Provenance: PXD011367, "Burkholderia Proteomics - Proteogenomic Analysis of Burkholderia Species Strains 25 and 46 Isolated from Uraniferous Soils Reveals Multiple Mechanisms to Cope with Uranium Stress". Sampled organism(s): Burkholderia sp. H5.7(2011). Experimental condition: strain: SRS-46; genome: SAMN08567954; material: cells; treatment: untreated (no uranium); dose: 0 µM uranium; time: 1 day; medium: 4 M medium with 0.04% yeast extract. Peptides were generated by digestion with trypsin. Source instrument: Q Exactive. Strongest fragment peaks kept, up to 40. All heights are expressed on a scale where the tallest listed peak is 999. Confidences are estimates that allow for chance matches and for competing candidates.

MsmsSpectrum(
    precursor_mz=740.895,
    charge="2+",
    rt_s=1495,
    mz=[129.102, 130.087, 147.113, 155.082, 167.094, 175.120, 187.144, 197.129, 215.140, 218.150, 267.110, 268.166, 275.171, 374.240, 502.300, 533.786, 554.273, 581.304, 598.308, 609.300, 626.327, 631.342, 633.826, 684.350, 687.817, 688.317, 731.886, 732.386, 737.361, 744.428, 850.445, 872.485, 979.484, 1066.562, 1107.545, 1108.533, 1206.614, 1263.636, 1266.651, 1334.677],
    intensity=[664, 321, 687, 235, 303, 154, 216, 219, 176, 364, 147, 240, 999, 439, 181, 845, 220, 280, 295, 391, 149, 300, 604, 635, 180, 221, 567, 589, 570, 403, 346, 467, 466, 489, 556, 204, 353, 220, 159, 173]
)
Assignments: 147.113: y1 +K, 218.150: y2 +A, 275.171: y3 +G, 374.240: y4 +V, 502.300: y5 +Q, 631.342: y6 +E, 744.428: y7 +I, 872.485: y8 +Q, 1066.562: y9 +H[Carbamidomethyl], 533.786: y9++, 598.308: y10++ +E, 1266.651: y11 +A, 633.826: y11++, 684.350: y12++ +T, 215.140: b2 +LT, 609.300: b5 +AEH[Carbamidomethyl], 737.361: b6 +Q, 850.445: b7 +I, 979.484: b8 +E, 1107.545: b9 +Q, 554.273: b9++, 1206.614: b10 +V, 1263.636: b11 +G, 1334.677: b12 +A, 129.102: y1-H2O, 130.087: y1-NH3, 197.129: b2-H2O, 268.166: b3-H2O, 187.144: a2, 581.304: a5, 731.886: precursor-H2O++, 732.386: precursor-NH3++
Suggested sequence: LTAEH[Carbamidomethyl]QIEQVGAK, probability 0.90
Modified residues: carbamidomethylation on H5
Formula: C63H105N19O22
Intensity explained: 89%
Cleavages seen: 12 of 12
Order taken from the database: none